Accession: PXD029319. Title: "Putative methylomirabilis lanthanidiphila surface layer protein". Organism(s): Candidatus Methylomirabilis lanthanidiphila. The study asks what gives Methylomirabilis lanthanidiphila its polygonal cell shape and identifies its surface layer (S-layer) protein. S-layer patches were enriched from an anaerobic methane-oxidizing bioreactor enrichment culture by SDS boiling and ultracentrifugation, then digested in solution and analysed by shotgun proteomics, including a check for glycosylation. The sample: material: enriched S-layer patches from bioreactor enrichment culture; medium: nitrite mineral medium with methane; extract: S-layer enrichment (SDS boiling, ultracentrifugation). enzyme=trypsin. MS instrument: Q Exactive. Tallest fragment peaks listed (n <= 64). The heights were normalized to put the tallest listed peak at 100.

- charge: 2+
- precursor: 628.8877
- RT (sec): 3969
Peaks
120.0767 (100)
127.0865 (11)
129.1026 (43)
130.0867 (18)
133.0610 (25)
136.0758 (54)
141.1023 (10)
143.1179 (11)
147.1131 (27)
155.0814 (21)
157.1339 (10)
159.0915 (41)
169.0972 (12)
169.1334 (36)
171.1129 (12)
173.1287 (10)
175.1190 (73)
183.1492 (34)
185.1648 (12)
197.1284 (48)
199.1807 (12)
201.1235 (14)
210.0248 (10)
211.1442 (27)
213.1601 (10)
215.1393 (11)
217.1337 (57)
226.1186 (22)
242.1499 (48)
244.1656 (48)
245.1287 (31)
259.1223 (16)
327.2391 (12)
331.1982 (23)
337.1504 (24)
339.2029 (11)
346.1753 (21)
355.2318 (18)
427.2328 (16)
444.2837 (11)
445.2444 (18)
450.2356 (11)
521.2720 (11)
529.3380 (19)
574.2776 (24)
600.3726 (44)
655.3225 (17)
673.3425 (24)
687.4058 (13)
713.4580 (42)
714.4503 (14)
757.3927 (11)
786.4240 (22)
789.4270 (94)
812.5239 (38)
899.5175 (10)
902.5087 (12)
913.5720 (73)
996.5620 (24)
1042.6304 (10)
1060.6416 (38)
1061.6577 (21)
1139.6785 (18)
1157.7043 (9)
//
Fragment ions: 129.1026 is y1-H2O, 130.0867 is y1-NH3, 147.1131 is y1, 169.1334 is a2, 197.1284 is b2, 244.1656 is y2, 331.1982 is y3, 346.1753 is PFT internal, 427.2328 is b4-H2O, 444.2837 is y4, 445.2444 is b4, 600.3726 is y6, 713.4580 is y7, 812.5239 is y8, 913.5720 is y9, 1042.6304 is y10-H2O, 1060.6416 is y10, 1139.6785 is y11-H2O, 1157.7043 is y11
Assignment: VPFTVIGVLSPK [secure]
Elemental formula: C61H101N13O15 | Theoretical neutral mass: 1255.7540 Da | Error: +5.4 ppm | Protein's organism: Candidatus Methylomirabilis | Precursor neutral mass: 1255.761 Da